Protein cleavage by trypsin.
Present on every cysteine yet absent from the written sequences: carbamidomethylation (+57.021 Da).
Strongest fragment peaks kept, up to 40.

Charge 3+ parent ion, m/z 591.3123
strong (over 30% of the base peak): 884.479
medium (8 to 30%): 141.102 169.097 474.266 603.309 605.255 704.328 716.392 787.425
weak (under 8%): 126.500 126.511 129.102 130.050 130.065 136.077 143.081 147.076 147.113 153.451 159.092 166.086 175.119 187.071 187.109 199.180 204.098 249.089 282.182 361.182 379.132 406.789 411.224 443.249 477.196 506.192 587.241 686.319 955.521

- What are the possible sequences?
  VTM(ox)EQVLAPAIELGER
Match confidence: confident, 99%

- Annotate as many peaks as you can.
  141.102 [int(AP-CO)] | 169.097 [int(AP)] | 175.119 [y1] | 187.071 [int(GE)] | 249.089 [int(TM(ox))] | 282.182 [int(LAP)] | 361.182 [y3] | 411.224 [int(PAIE)] | 474.266 [y4] | 477.196 [b4] | 506.192 [int(TM(ox)EQ)] | 587.241 [b5-H2O] | 603.309 [y5] | 605.255 [b5] | 686.319 [b6-H2O] | 704.328 [b6] | 716.392 [y6] | 787.425 [y7] | 884.479 [y8] | 955.521 [y9]

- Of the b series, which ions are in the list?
  b4, b5 and b6.

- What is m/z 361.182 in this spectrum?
  Ion: y3. m/z: 361.182. Corresponds to the last 3 residues (GER), charge 1+.